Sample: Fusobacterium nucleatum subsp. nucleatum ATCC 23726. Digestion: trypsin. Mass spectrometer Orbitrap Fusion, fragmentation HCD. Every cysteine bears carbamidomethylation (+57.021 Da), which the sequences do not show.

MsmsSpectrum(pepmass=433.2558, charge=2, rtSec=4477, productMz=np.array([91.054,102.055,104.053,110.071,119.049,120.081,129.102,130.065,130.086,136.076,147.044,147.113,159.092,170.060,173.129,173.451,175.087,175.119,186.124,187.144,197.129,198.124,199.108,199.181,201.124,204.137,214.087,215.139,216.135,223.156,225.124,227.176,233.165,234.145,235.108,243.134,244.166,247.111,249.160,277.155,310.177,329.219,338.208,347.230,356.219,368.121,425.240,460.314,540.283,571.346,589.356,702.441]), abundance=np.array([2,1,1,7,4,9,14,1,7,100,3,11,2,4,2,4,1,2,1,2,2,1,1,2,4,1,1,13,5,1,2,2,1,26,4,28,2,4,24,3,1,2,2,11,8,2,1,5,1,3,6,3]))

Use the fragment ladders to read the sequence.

The precursor ion at m/z 433.2558 carries charge 2+, so its neutral mass is 864.497 Da.

y ladder, read from the C-terminal end, beginning with water plus a proton (19.018):
y1 147.113: +128.095 = K
y2 234.145: +87.032 = S
y3 347.230: +113.085 = L/I
y4 460.314: +113.084 = L/I
y5 589.356: +129.042 = E
y6 702.441: +113.085 = L/I
The last y ion falls 163.06 short of MH+, which corresponds to Y

Record: peptide YLELLSK, matched; mass 864.496 Da, calculated. The masses do not tell L from I, so that choice is not read from the ladders.

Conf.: 98%
Explained peaks: y1 (147.113), y2 (234.145), y3 (347.230), y4 (460.314), y5 (589.356), y6 (702.441), b2 (277.155), y1-18 (129.102), y1-17 (130.086), y2-18 (216.135), y3-18 (329.219), y5-18 (571.346), a2 (249.160), internal LS-28 (173.129), internal LL-28 (199.181), internal LS (201.124), internal LE-28 (215.139), internal LE-18 (225.124), internal LL (227.176), internal LE (243.134), internal LEL-18 (338.208), internal LEL (356.219), Imm-E (102.055), Imm-Y (136.076)